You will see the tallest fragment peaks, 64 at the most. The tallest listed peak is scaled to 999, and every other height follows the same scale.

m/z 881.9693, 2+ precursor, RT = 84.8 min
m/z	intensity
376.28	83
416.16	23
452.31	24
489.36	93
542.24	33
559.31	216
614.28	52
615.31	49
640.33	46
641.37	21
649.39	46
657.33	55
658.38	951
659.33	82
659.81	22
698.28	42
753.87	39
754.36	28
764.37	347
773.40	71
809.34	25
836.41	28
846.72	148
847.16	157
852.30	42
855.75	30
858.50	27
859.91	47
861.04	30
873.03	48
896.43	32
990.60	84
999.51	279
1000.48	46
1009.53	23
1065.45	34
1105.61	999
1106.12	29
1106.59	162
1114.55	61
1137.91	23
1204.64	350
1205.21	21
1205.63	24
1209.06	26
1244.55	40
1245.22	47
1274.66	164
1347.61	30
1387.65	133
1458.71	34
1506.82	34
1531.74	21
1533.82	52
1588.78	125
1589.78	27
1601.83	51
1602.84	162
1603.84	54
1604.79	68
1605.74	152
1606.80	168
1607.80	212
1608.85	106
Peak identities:
* 559.31 = y5
* 658.38 = y6
* 773.40 = y7
* 999.51 = y9
* 1114.55 = y10
* 1274.66 = y11
* 1387.65 = y12
* 376.28 = b1
* 489.36 = b2
* 649.39 = b3
* 764.37 = b4
* 990.60 = b6
* 1105.61 = b7
* 1204.64 = b8
* 1588.78 = b12
* 542.24 = y5-17
* 640.33 = y6-18
* 873.03 = prec-18^2
* 659.33 = y6 M+1
* 1000.48 = y9 M+1
* 1589.78 = b12 M+1
Peptide: (tmtpro)-AIC(cam)DLLDVPATDR
Estimated confidence: 0.99
Molecular formula: C69[13C]7H128N18[15N]2O25S | Mass error: -0.9 ppm | Intensity explained: 63% | Bond coverage: 8 of 12 | Protein's organism: Streptomyces formicae | Observed mass: 1761.924 Da | Order not shown by the fragments: P9-D12

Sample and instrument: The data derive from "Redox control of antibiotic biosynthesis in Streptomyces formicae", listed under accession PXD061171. This one is from Streptomyces formicae. The study examines how the formicamycin biosynthetic gene cluster in Streptomyces formicae is regulated by its pathway-specific regulators, including the redox-sensitive MarR-family repressor ForJ. Whole-cell proteomics compared wild type with a forJ deletion mutant grown on solid medium, using TMT16plex multiplexing with high-pH reversed-phase fractionation. Sample conditions: material: whole-cell biomass; medium: SFM agar; time: 5 days growth. The digest was prepared with trypsin. Acquisition: CID on Orbitrap Eclipse. Fragment m/z values are accurate only to about 0.5.